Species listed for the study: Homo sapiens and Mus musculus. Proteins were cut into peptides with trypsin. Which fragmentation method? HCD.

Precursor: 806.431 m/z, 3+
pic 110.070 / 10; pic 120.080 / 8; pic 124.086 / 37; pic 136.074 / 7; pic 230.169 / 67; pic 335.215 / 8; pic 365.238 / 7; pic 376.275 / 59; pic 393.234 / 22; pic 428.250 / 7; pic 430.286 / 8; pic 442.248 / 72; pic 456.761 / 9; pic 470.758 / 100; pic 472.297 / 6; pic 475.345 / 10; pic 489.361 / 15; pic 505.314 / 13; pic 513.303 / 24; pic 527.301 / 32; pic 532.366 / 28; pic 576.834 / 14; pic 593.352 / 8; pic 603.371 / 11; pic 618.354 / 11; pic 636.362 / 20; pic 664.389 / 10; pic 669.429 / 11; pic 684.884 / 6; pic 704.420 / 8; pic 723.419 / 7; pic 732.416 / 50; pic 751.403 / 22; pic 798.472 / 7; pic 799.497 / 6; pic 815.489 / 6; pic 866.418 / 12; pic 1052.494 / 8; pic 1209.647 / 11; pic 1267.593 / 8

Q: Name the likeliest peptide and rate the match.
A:
  [TMT6plex]-SLYASLGTADFYTEHGVK[TMT6plex], 99%

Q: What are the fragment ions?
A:
230.169	intact tag
376.275	y_1
532.366	y_3
669.429	y_4
1209.647	y_8
664.389	b_4
110.070	imm. H
475.345	y_2
430.286	b_2
335.215	y_4(2+)
593.352	b_3
120.080	imm. F
136.074	imm. Y
798.472	y_5

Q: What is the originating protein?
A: Multifunctional protein CAD (CAD, P27708, Homo sapiens), residues 1341 to 1358; it is shared, with other genes numbering 1.

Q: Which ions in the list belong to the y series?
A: y1, y2, y3, y4, y5 and y8.